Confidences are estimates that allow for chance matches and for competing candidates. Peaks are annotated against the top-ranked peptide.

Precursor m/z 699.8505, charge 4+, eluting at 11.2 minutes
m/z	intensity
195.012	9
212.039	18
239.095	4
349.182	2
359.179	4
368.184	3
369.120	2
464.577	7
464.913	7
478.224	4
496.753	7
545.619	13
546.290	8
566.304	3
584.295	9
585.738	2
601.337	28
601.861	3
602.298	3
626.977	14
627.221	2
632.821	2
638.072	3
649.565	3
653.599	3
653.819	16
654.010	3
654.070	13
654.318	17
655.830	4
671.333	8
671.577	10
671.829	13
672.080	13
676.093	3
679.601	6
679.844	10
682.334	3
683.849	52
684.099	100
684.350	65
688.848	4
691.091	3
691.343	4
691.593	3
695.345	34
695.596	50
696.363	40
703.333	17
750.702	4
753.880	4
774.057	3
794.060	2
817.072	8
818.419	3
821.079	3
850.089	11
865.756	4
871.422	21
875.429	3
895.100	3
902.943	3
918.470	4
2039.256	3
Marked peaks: 349.182 (y3 +SSR), 478.224 (y4 +E), 368.184 (y6^2 +EK), 496.753 (y8^2 +KE), 696.363 (y11^2 +KRD), 464.577 (y11^3), 753.880 (y12^2 +D), 545.619 (y13^3 +K), 626.977 (y15^3 +ED), 750.702 (y18^3 +KQD), 871.422 (y21^3 +SM(+15.99)K), 653.819 (y21^4), 895.100 (y22^3 +A), 671.577 (y22^4), 918.470 (b8), 703.333 (b12^2), 902.943 (b15^2 +KRD), 602.298 (b15^3), 359.179 (y6-18^2), 683.849 (precursor-64^4), 695.345 (precursor-18^4), 695.596 (precursor-17^4), 464.913 (y11^3 13C), 654.070 (y21^4 13C), 654.318 (y21^4 13C2), 671.829 (y22^4 13C), 672.080 (y22^4 13C2), 684.099 (precursor-64^4 13C), 684.350 (precursor-64^4 13C2)
Proposed peptide: LASM(+15.99)KKQDEDKDKRDKEEKESSR
Confidence in the match: 0.99
PTMs: oxidation on M4
Elemental formula: C112H194N36O45S
Mass error: +0.3 ppm
Intensity explained: 74%
From protein: Serine/arginine repetitive matrix protein 1 (SRRM1, Q8IYB3)

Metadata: The sample material stems from Homo sapiens. Experimental condition: strain: HEK293T; material: cells. Enzymatic digestion was performed using trypsin. MS/MS fragmentation: HCD.